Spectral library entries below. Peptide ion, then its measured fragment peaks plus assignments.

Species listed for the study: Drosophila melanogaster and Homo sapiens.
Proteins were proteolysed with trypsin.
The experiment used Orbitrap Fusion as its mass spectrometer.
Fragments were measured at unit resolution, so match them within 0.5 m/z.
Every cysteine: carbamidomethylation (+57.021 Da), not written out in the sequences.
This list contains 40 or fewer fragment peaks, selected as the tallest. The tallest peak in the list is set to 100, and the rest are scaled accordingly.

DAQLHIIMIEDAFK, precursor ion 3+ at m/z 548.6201
110.35 13
120.32 17
129.34 13
147.36 24
159.26 95 a2
187.28 34 b2
217.36 15
223.33 15
251.29 37
294.37 29 y2
316.32 14
362.30 20
364.35 21
365.31 36 y3
379.32 13
382.32 16
475.36 11
480.32 33 y4
565.33 44 b5
566.32 16 b5 isotope
591.29 13 y5-H2O
609.26 100 y5
610.28 27 y5 isotope
665.60 12 y11++
678.35 60 b6
679.33 26 b6 isotope
720.66 34
721.35 18
722.28 68 y6
723.29 27 y6 isotope
791.38 41 b7
792.34 20 b7 isotope
853.34 62 y7
854.32 34 y7 isotope
922.38 20 b8
923.36 13 b8 isotope
966.42 37 y8
967.37 23 y8 isotope
1079.47 21 y9
1080.45 16 y9 isotope
Assignment confidence: 0.99

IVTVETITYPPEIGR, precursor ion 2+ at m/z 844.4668
173.09 12
185.17 16 a2
201.06 10
213.08 19 b2
296.18 17 b3-H2O
314.19 17 b3
330.17 8
345.21 9 y3
395.20 11 b4-H2O
413.16 11 b4
425.17 8
508.22 8
512.24 11
524.20 8 b5-H2O
526.24 18
542.22 9 b5
571.21 10 y5
625.24 16 b6-H2O
639.29 10
641.27 9
651.24 8 y6-NH3
668.28 100 y6
669.28 27 y6 isotope
786.35 13
787.38 20
788.31 12
831.39 34 y7
835.35 9 precursor-H2O++
886.46 15
887.42 11
932.37 64 y8
933.37 24 y8 isotope
957.37 9
1000.48 9
1045.47 16 y9
1046.48 11 y9 isotope
1129.46 12 y10-NH3
1146.50 24 y10
1147.47 10 y10 isotope
1275.54 9 y11
Assignment confidence: 0.99

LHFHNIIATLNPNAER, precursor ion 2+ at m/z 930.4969
129.05 22
175.03 18 y1
199.03 18
216.99 22
251.08 65 b2
252.07 19
285.06 27
355.12 26
381.05 38
382.04 21
398.15 62 b3
399.11 100
400.11 19
484.09 32
492.16 22
512.13 72
581.14 26
586.19 36 y5
649.20 23 b5
672.16 21
700.22 22 y6
732.01 40 y13++
762.23 41 b6
776.35 54
777.30 18
805.70 37 y14++
813.30 26 y7
913.41 22
914.28 36 y8
915.34 19 y8 isotope
921.95 72
922.75 19
962.42 38
983.38 32
985.28 49 y9
986.33 28 y9 isotope
1076.32 50
1098.39 73 y10
1099.42 39 y10 isotope
1189.44 18
Assignment confidence: 0.99

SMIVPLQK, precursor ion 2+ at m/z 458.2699
129.71 3
143.57 64
144.74 3
147.57 4
171.54 3
183.66 6
185.61 11
191.44 61 a2
192.43 3
211.49 7
213.50 6
217.45 5
219.32 38 b2
220.32 2
228.40 3
239.39 2
240.37 3
243.52 5
245.35 2
257.37 9 y2-H2O
258.32 16 y2-NH3
270.44 3
275.34 17 y2
276.32 2
310.36 3
332.29 11 b3
339.33 21
340.23 5
357.31 4
388.35 7 y3
438.35 4
467.34 3
468.32 4 y4-NH3
485.34 100 y4
486.23 22 y4 isotope
566.35 3
584.34 32 y5
585.28 10 y5 isotope
697.37 27 y6
698.33 9 y6 isotope
Assignment confidence: 0.99